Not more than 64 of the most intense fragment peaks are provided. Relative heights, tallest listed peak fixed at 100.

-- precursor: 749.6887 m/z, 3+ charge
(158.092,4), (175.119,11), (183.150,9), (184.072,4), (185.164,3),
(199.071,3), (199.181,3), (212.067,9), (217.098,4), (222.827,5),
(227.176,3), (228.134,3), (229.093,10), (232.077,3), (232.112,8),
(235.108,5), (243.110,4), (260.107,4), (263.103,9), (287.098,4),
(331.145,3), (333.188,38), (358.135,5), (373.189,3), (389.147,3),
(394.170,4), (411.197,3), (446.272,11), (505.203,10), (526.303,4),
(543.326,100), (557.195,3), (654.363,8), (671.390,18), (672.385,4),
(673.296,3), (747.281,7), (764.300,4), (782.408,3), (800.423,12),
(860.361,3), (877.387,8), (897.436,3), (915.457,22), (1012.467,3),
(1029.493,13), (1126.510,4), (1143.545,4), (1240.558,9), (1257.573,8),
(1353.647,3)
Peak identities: 175.12 -> y1 +R, 333.19 -> y3 +GT, 446.27 -> y4 +I, 543.33 -> y5 +P, 671.39 -> y6 +Q, 800.42 -> y7 +E, 915.46 -> y8 +S[Formyl], 1029.49 -> y9 +N, 1143.55 -> y10 +N, 1257.57 -> y11 +N, 263.10 -> b2 +FD, 505.20 -> b5 +GNA, 764.30 -> b7 +C[Carbamidomethyl]V, 877.39 -> b8 +I, 158.09 -> y1-NH3, 526.30 -> y5-NH3, 654.36 -> y6-NH3, 782.41 -> y7-H2O, 897.44 -> y8-H2O, 1012.47 -> y9-NH3, 1126.51 -> y10-NH3, 1240.56 -> y11-NH3, 1353.65 -> y12-NH3, 747.28 -> b7-NH3, 860.36 -> b8-NH3, 235.11 -> a2, 199.18 -> int. IL-CO, 227.18 -> int. IL, 228.13 -> int. LN, 229.09 -> int. NN, 232.08 -> int. AC[Carbamidomethyl], 232.11 -> int. C[Carbamidomethyl]V-CO, 243.11 -> int. GNA, 260.11 -> int. C[Carbamidomethyl]V, 287.10 -> int. DGN, 331.15 -> int. AC[Carbamidomethyl]V, 358.14 -> int. DGNA, 373.19 -> int. C[Carbamidomethyl]VI
Call: FDGNAC[Carbamidomethyl]VILNNNS[Formyl]EQPIGTR
Confidence in the match: fairly high, 90%
Calculated mass: 2246.0386 Da
Mass error: +2.5 ppm
Explained intensity: 87%
Bond coverage: 14 of 19
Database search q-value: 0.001
Residues whose order the peaks leave open: F1-D2, G3-A5, C6-V7, G18-T19

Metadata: Protease used: trypsin. Frag. method: HCD.